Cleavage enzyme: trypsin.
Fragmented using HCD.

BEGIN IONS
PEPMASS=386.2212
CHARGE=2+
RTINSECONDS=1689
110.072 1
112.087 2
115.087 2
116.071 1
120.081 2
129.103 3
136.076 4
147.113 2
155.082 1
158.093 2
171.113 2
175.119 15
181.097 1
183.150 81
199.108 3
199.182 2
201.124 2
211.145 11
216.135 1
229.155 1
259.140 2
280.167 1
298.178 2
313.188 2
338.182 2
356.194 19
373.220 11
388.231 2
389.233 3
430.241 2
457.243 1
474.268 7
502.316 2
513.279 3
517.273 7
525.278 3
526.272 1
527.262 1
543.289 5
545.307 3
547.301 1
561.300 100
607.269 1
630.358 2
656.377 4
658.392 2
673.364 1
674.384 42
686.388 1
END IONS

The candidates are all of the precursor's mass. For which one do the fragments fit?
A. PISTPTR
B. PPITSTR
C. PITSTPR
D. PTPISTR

Candidate A. Series b and y, matched ions: 7 for A, 2 for B, 5 for C and 3 for D.

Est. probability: 0.99
Ion assignments: y5 at 561.30, a2 at 183.15, y6 at 674.38, y3-NH3 at 356.19, y1 at 175.12, y3 at 373.22, b2 at 211.15, y4 at 474.27, y5-H2O at 543.29, y6-H2O at 656.38, internal TP at 199.11, b3 at 298.18, y1-NH3 at 158.09, y2-NH3 at 259.14, internal TP-CO at 171.11, immonium R-NH3 at 112.09, internal IS at 201.12, internal TP-H2O at 181.10, b3-H2O at 280.17, y4-NH3 at 457.24